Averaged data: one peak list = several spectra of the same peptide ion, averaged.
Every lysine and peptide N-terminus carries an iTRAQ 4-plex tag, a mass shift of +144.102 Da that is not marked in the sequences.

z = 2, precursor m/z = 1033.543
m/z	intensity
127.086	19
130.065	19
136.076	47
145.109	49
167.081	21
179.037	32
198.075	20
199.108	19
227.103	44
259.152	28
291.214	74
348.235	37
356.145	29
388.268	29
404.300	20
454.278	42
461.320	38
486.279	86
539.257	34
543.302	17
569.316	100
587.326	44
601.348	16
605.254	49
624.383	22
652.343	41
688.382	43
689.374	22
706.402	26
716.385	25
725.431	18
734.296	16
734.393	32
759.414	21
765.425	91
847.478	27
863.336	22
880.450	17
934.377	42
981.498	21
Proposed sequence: NLNTFITHTDILYNSR 99%
Modified residues: only the fixed ones | Molecular formula: C89[13C]3H144N25[15N]O28 | Intensity explained: 49% | Bond coverage: 10 of 15 | Residues the ladder does not order: L2-N3, T7-H8, Y13-R16
Fragment ions:
* 539.257 = y4
* 652.343 = y5
* 765.425 = y6
* 880.450 = y7
* 981.498 = y8
* 259.152 = b1
* 486.279 = b3
* 587.326 = b4
* 734.393 = b5
* 847.478 = b6
* 543.302 = b8++
* 569.316 = b4-H2O
* 716.385 = b5-H2O
* 706.402 = a5
* 136.076 = Imm-Y
* 145.109 = intact tag

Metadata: Origin (species): Plasmodium falciparum. Fragmented by HCD.